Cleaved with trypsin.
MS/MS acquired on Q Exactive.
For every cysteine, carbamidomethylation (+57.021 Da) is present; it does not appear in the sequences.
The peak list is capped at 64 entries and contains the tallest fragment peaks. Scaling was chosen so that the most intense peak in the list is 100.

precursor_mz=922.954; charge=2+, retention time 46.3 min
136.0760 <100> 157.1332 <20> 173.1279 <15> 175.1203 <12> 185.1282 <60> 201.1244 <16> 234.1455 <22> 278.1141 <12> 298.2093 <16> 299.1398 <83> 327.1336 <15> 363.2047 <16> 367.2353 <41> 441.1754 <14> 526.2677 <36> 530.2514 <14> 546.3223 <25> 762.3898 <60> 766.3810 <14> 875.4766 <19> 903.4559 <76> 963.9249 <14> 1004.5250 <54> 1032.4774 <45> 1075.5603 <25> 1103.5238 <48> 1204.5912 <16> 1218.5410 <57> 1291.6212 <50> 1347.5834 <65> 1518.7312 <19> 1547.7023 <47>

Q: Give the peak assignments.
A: 234.1455 y2 +SK, 546.3223 y6, 762.3898 y8 +SE, 875.4766 y9 +I, 1004.5250 y10 +E, 1075.5603 y11 +A, 1204.5912 y12 +E, 1291.6212 y13 +S, 327.1336 b2 +YY, 441.1754 b4 +GG, 299.1398 a2, 173.1279 int LS-CO, 201.1244 int LS, 278.1141 int YGG, 136.0760 Imm-Y

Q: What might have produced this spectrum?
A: YYGGLSEAEISEAAGISK
Match confidence: 99%
Other possibilities: none in contention
Likely also present: ALLSLEDAESQEELAAR (2+, m/z 922.96): 175.1203 y1, 185.1282 b2, 298.2093 b3, 903.4559 y8, 1103.5238 y10, 1547.7023 y14